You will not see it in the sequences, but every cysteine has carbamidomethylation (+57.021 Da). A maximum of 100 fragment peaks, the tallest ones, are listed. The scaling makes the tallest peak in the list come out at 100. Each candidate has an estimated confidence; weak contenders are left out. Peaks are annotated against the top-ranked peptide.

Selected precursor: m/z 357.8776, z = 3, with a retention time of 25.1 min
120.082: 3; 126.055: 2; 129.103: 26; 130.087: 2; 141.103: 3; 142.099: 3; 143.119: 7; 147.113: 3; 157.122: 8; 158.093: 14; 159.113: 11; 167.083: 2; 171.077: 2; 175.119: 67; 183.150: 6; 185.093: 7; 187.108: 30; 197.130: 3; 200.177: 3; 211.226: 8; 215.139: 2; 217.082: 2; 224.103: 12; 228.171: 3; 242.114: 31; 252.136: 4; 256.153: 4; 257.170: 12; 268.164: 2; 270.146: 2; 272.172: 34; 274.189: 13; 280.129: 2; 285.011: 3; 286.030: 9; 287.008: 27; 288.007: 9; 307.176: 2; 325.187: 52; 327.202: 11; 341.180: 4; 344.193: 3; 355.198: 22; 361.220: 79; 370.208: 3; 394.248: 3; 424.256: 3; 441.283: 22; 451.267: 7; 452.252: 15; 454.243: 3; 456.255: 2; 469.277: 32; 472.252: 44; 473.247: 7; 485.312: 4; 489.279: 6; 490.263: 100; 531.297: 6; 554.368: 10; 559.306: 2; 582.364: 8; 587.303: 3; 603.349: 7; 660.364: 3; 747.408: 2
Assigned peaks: 175.119 -> y1 | 274.189 -> y2 | 361.220 -> y3 | 490.263 -> y4 | 603.349 -> y5 | 660.364 -> y6 | 747.408 -> y7 | 228.171 -> b2 | 469.277 -> b5 | 582.364 -> b6 | 158.093 -> y1-NH3 | 344.193 -> y3-NH3 | 472.252 -> y4-H2O | 394.248 -> b4-H2O | 451.267 -> b5-H2O | 452.252 -> b5-NH3 | 200.177 -> a2 | 441.283 -> a5 | 554.368 -> a6 | 159.113 -> SV-CO internal | 167.083 -> PS-H2O internal | 185.093 -> PS internal | 187.108 -> SV internal | 197.130 -> VP internal | 217.082 -> ES internal | 224.103 -> PSG-H2O internal | 242.114 -> PSG internal | 341.180 -> VPSG internal | 355.198 -> PSGL internal
Best candidate: KVPSGLESVR
Est. probability: 99%
Calculated mass: 1070.6084 Da
Error: +2.4 ppm
Bond coverage: 8 of 9
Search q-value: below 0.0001
Source protein: Choloylglycine hydrolase family protein (BruAb1_1463, Q57C43)
Measured neutral mass: 1070.611 Da

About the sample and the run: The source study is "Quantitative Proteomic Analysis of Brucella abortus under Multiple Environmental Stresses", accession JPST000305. The sample originates from Brucella abortus. Experimental condition: strain: 104-M; material: cells. Protease for the digest: trypsin. Acquisition was done on Q Exactive.